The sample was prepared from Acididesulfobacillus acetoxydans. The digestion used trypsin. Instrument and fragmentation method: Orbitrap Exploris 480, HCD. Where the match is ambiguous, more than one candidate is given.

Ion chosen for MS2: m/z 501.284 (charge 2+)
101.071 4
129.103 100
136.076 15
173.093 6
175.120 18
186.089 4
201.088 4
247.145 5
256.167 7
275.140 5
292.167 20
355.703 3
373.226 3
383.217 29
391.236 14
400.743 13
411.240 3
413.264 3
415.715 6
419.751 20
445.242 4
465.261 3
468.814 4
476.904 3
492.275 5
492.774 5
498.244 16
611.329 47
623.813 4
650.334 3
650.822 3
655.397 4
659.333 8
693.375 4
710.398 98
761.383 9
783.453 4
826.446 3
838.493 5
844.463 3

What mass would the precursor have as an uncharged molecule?
1000.553 Da. Working: subtract the proton mass 1.00728 from the m/z, then multiply by 2.

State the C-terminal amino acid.
Arginine (R)

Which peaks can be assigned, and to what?
ion	m/z
imm(Y)	136.076
y1	175.120
b2-NH3	275.140
b2	292.167
y6^2	355.703
b3-H2O	373.226
y3	383.217
b3	391.236
y7-NH3^2	411.240
y7^2	419.751
precursor-H2O^2	492.275
precursor-NH3^2	492.774
y4	498.244
y5	611.329
y6-NH3	693.375
y6	710.398
y7	838.493

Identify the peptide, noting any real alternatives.
  YKVIDHAR - 99%

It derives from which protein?
Glycosyl transferase, family 1 (DEACI_0194, A0A8S0W1M8), residues 50 to 57.